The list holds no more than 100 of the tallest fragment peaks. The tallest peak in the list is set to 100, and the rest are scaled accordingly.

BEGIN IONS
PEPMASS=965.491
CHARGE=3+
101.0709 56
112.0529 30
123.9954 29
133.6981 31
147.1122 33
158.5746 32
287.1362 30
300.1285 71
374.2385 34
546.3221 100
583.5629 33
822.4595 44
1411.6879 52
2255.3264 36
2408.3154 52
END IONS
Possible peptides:
  NGQTVQAGTTIAQTIDMDNLYITANIK | 0.60
Peak assignments:
101.0709 immonium Q
147.1122 y1
287.1362 int. GQT
300.1285 b3
374.2385 y3
546.3221 y5

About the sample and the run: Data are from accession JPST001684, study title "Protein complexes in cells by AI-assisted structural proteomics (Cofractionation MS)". The sample was sourced from Bacillus subtilis subsp. subtilis str. 168. The sample: strain: 168. Protease used: trypsin. Instrument for these spectra: Q Exactive.